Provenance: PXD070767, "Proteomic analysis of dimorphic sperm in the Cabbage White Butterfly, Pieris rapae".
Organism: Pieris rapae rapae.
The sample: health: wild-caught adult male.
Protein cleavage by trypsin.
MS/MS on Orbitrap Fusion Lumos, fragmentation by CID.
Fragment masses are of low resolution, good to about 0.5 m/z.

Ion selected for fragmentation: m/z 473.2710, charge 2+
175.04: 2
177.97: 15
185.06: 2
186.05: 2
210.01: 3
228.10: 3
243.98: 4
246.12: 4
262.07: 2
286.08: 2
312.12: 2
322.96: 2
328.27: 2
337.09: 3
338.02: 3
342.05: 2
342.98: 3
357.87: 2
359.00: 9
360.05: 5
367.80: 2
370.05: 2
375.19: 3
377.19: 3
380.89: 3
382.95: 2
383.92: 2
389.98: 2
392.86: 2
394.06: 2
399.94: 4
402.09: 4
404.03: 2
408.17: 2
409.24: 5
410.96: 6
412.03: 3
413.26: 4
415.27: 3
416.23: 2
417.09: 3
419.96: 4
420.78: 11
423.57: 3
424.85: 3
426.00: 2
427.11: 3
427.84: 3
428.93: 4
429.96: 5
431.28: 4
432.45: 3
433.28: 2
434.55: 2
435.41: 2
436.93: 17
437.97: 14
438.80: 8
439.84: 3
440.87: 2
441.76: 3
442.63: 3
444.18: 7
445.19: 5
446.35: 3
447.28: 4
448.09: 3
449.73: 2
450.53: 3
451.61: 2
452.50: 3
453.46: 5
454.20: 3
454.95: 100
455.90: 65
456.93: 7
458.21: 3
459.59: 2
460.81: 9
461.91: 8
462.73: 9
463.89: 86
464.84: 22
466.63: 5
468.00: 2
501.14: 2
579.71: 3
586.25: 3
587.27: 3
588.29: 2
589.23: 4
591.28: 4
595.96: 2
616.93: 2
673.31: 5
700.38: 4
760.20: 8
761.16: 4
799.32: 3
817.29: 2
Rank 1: AGGSSLAGVVK
Confidence in the match: near certain
Could also be: none
Modifications: none
Molecular formula: C40H72N12O14
Theoretical neutral mass: 944.5291 Da
Error: -1.7 ppm
Protein: Uncharacterized protein (PIBRA_LOCUS6874, A0A9P0TKP9)
Position in protein: 70-80
Observed mass: 944.527 Da
Identified fragments:
* 246.12 = y2
* 342.05 = b5-18
* 402.09 = y4
* 454.95 = b6-18
* 463.89 = p-18(2+)
* 586.25 = y6
* 673.31 = y7
* 700.38 = b9